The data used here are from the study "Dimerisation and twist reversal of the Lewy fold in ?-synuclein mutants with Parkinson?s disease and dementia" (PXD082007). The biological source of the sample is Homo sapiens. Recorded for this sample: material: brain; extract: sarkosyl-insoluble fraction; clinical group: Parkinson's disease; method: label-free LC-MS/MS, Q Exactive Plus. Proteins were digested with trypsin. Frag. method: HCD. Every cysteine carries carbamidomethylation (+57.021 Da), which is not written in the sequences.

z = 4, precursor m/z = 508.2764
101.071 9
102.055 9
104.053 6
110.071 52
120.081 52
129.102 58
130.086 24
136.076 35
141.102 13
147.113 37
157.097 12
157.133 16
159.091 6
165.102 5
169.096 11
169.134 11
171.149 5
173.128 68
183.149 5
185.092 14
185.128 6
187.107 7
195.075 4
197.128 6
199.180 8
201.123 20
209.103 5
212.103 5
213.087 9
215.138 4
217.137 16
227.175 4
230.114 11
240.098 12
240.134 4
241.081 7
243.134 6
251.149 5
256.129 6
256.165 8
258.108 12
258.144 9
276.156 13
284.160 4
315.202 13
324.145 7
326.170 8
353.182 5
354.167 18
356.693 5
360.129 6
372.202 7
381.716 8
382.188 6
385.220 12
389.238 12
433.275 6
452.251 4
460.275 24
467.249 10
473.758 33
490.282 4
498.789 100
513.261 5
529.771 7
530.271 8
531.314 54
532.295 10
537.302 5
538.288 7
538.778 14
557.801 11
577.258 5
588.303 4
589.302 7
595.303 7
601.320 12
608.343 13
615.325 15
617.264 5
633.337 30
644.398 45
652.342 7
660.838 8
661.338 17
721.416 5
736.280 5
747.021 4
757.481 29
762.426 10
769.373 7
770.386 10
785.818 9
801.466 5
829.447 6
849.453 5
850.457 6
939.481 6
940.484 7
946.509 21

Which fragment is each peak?
147.113 y1 +K | 762.426 y7 | 381.716 y7^2 | 849.453 y8 +S | 946.509 y9 +P | 473.758 y9^2 | 557.801 y11^2 +PA | 372.202 y11^3 | 601.320 y12^2 +S | 385.220 b3 +RID | 532.295 b4 +F | 633.337 b5 +T | 829.447 b7 +PV | 129.102 y1-18 | 130.086 y1-17 | 187.107 y2-17 | 615.325 b5-18 | 356.693 b6-18^2 | 801.466 a7 | 256.129 int SPA | 284.160 int PVS | 353.182 int SPAP | 452.251 int PVSPA | 120.081 immonium F | 850.457 y8 isotope

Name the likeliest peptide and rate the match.
RIDFTPVSPAPSPTRGFGK (0.99)
Probable second peptide in the scan: QEILAALEK, 2+, precursor 507.80. Ions: 258.108 b2 | 276.156 y2 | 389.238 y3 | 460.275 y4 | 531.314 y5 | 644.398 y6 | 757.481 y7